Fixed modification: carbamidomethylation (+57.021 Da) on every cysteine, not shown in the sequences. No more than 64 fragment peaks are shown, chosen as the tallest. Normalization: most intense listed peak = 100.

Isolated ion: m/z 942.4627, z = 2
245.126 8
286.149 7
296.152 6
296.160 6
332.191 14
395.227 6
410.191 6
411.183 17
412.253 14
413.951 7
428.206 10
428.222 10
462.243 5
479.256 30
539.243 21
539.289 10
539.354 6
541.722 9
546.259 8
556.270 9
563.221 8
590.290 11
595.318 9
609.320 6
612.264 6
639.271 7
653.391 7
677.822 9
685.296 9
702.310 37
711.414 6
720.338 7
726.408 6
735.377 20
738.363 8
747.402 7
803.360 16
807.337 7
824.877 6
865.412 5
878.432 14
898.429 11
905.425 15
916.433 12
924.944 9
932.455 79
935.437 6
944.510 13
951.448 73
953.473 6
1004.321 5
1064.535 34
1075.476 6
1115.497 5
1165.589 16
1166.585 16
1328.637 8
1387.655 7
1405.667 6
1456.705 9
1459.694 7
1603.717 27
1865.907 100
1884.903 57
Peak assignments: 332.191 is y3 +ANK | 479.256 is y4 +F | 735.377 is y6 +QQ | 951.448 is y8 +SE | 1064.535 is y9 +L | 1165.589 is y10 +T | 1328.637 is y11 +Y | 1456.705 is y12 +Q | 878.432 is y15++ +LAD | 428.206 is b4 | 556.270 is b5 +Q | 1405.667 is b12 | 462.243 is y4-NH3 | 590.290 is y5-NH3 | 720.338 is y12-NH3++ | 296.160 is b3-NH3 | 411.183 is b4-NH3 | 539.243 is b5-NH3 | 702.310 is b6-NH3 | 803.360 is b7-NH3 | 916.433 is b8-NH3 | 1387.655 is b12-H2O | 1166.585 is y10 M+1
Possible identities:
1. QLADQYTLSEQQFANK	0.99
Formula: C82H126N22O29; Mass error: +2.5 ppm; Matched intensity: 42%; Backbone bonds with an ion: 9 of 15; Observed mass: 1882.911 Da

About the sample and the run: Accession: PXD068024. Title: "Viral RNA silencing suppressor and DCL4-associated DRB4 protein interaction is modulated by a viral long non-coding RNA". Source species: Nicotiana benthamiana. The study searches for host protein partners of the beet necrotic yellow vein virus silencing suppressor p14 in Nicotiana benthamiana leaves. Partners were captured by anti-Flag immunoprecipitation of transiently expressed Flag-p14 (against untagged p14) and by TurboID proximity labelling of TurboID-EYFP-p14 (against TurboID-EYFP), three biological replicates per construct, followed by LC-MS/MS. Recorded for this sample: material: leaf; treatment: TurboID-EYFP-p14 (bait); extract: streptavidin enrichment of biotinylated proteins; dose: 200 µM biotin; time: 40 h post-infiltration plus 6 h biotin; method: timsTOF Pro 2, DDA. Digestion was done with trypsin.